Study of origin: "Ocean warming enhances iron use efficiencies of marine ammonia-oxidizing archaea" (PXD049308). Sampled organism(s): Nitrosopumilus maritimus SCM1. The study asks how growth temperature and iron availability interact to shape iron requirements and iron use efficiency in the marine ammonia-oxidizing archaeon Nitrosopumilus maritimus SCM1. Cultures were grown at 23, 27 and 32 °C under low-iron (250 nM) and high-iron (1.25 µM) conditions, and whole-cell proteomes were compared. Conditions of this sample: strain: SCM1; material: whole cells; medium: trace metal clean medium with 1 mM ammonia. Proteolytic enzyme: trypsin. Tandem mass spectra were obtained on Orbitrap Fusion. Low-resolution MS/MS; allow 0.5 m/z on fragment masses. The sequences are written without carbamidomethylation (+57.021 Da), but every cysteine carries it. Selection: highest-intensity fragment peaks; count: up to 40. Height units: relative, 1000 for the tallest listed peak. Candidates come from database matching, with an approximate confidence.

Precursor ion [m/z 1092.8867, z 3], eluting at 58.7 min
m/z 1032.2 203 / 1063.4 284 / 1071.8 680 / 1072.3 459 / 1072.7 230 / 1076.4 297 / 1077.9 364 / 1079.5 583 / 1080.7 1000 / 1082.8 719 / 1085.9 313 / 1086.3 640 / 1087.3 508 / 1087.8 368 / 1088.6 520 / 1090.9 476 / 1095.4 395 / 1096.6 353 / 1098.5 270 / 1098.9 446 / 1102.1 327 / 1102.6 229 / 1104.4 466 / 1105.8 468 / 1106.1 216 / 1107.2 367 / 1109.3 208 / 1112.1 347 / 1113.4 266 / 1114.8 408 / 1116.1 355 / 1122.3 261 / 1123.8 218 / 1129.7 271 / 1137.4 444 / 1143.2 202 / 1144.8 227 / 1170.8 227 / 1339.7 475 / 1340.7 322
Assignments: 1339.7 = y(13); 1340.7 = y(13) isotope
Candidate peptides:
* LVPIEWTHLSGVNYNTIGDAGEEFLSSISK: 0.60
* another sequence or form: 0.40